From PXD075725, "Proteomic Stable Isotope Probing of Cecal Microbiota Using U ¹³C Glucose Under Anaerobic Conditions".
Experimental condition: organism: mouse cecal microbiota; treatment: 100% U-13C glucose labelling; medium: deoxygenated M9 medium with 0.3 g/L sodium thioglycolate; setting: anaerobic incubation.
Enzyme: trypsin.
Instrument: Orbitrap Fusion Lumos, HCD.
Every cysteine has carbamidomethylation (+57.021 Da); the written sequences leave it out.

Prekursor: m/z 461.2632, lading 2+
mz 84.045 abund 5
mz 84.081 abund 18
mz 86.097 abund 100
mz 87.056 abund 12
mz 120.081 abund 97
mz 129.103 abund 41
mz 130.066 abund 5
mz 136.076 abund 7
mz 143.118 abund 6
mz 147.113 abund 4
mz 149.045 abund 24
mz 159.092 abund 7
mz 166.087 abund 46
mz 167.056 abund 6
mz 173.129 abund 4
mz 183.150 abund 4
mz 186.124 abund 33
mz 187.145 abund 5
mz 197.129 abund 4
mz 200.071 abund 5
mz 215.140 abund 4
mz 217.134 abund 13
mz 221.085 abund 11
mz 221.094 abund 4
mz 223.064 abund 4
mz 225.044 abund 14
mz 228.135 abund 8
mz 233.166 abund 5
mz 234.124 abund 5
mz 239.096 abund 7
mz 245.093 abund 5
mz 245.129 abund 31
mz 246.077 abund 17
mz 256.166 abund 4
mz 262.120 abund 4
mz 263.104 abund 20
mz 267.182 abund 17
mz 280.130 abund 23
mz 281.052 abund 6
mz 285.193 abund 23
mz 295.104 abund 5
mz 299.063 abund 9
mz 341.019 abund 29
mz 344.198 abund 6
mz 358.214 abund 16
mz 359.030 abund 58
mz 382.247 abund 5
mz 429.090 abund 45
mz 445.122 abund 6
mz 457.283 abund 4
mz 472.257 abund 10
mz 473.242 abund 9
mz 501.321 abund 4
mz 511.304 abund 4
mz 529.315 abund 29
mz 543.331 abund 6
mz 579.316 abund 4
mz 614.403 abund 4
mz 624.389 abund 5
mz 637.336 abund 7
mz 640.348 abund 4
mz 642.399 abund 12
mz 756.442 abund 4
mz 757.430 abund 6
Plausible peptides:
#1 GKVPFINF (confidence 50%)
#2 GKVPFLNF (confidence 50%)
Neutral mass: 920.512 Da
Explained peaks for the leading candidate:
86.097: imm(L/I)
120.081: imm(F)
166.087: y1
186.124: b2
245.129: int PF
529.315: b5
280.130: y2
285.193: b3
263.104: y2-NH3
84.081: imm(K-NH3)
267.182: b3-H2O
358.214: int PFI
217.134: int PF-CO
87.056: imm(N)
642.399: b6
472.257: int PFIN
228.135: int IN
637.336: y5
344.198: int VPF
382.247: b4
624.389: b6-H2O
197.129: int VP
262.120: y2-H2O
614.403: a6
501.321: a5
457.283: int VPFI
511.304: b5-H2O
756.442: b7